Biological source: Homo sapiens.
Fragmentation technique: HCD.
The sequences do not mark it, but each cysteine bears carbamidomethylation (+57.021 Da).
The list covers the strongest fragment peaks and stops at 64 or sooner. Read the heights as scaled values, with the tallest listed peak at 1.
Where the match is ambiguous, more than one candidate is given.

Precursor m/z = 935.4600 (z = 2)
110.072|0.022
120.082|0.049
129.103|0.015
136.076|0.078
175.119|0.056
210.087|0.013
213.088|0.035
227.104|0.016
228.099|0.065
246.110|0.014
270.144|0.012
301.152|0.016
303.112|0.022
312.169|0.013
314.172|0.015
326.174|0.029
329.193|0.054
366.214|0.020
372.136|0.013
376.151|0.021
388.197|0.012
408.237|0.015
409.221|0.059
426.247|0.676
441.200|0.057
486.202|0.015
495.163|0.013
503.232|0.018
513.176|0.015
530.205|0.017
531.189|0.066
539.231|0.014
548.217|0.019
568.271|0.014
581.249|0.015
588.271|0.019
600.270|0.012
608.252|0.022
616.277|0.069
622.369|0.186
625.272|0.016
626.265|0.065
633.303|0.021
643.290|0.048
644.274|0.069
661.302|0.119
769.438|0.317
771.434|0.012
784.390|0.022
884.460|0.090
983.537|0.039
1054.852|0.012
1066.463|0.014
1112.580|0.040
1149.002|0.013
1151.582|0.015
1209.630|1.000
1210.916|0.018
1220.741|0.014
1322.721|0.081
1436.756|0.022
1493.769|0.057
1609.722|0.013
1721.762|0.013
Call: ASSMGNLPEVDFPVPPGR
Match confidence: fairly high
PTMs: none | Matched intensity: 83% | Bonds covered: 13 of 17 | Precursor neutral mass: 1868.905 Da
Peaks accounted for: 120.08 imm(F) | 175.12 y_1 | 227.10 int. PE | 228.10 b_3-H2O | 246.11 b_3 | 303.11 int. MGN | 312.17 y_3-NH3 | 326.17 int. PEV | 329.19 y_3 | 408.24 y_4-H2O | 409.22 y_4-NH3 | 426.25 y_4 | 441.20 int. PEVD | 530.21 b_6-H2O | 531.19 b_6-NH3 | 548.22 b_6 | 588.27 int. PEVDF | 622.37 y_6 | 633.30 a_7 | 643.29 b_7-H2O | 644.27 b_7-NH3 | 661.30 b_7 | 769.44 y_7 | 884.46 y_8 | 983.54 y_9 | 1112.58 y_10 | 1209.63 y_11 | 1322.72 y_12 | 1436.76 y_13 | 1493.77 y_14